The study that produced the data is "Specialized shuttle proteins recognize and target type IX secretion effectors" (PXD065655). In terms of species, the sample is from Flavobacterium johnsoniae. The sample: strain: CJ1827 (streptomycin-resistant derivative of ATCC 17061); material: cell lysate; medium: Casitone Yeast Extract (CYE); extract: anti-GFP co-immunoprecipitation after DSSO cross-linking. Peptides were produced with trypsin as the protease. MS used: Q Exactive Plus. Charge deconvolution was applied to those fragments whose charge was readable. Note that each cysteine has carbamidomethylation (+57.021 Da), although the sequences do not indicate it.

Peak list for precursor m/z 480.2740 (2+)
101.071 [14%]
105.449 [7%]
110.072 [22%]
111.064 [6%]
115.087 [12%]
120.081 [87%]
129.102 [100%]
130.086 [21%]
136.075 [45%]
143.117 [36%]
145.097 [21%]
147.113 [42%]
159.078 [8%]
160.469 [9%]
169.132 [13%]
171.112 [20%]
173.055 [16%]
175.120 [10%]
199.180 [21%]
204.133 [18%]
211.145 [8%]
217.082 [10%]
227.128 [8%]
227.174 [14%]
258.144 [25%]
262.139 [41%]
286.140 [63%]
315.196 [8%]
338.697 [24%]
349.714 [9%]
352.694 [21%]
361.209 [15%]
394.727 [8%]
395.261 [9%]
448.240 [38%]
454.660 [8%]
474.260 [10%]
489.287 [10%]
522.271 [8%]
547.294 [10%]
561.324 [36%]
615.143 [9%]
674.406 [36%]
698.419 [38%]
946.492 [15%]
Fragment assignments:
262.139	y2 +KD
361.209	y3 +V
448.240	y4 +S
561.324	y5 +I
674.406	y6 +L
173.055	b2 +DG
286.140	b3 +L
258.144	a3
Candidates, best first:
1) DGLLISVKD 99%
Molecular formula: C42H74N10O15
Calculated monoisotopic mass: 958.5335 Da
Precursor error: -0.1 ppm
Intensity explained: 27%
Bonds covered: 6 of 8
Source protein: T9SS sorting signal type C domain-containing protein (SAMN05444388_1341, A0A1M5WDX0)
Position in protein: 387-395
Termini: one end was not made by the enzyme
Order not fixed by the main ion series: D1-G2, K8-D9